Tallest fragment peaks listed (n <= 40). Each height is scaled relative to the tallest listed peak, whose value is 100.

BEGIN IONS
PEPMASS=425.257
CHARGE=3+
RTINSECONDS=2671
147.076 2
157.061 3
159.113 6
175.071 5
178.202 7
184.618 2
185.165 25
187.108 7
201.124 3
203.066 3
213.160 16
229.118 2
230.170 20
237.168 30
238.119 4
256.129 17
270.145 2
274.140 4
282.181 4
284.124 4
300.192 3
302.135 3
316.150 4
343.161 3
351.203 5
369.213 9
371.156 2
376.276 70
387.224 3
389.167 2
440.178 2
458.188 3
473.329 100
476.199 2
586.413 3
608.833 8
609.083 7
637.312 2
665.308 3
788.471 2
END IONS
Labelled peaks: 376.276 y1, 473.329 y2, 237.168 y2 2+, 586.413 y3, 788.471 y5, 213.160 b2, 300.192 b3, 387.224 b4, 282.181 b3-H2O, 369.213 b4-H2O, 185.165 a2, 147.076 SS-CO internal, 157.061 SS-H2O internal, 159.113 VS-CO internal, 175.071 SS internal, 187.108 VS internal, 201.124 DL-CO internal, 203.066 SD internal, 229.118 DL internal, 256.129 VSS-H2O internal, 274.140 VSS internal, 284.124 VSD-H2O internal, 302.135 VSD internal, 316.150 SDL internal, 389.167 SVSD internal, 230.170 tag ion
Suggested sequence: LVSSVSDLPK[+229.1629] (prob. 99%)
Modifications: a TMT 6/10/11-plex tag on K10 | Calculated mass: 1272.7492 Da | Bonds covered: 7 of 9 | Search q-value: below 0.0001 | Protein: Hydroxymethylglutaryl-CoA synthase, mitochondrial (Hmgcs2, P54869) | Residues: 438-447 | Protein's organism: Mus musculus

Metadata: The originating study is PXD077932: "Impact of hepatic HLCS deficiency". The sample under study is from Mus musculus. Sample conditions: run type: fraction series; material: liver; genotype: Hlcs floxed; time: 24 h fasted; tmt mix: eGFP-injected control and iCre-injected Hlcs liver knockout; fraction: 13. Proteins were cut into peptides with trypsin. Precursors were fragmented using HCD; instrument: Orbitrap Fusion Lumos.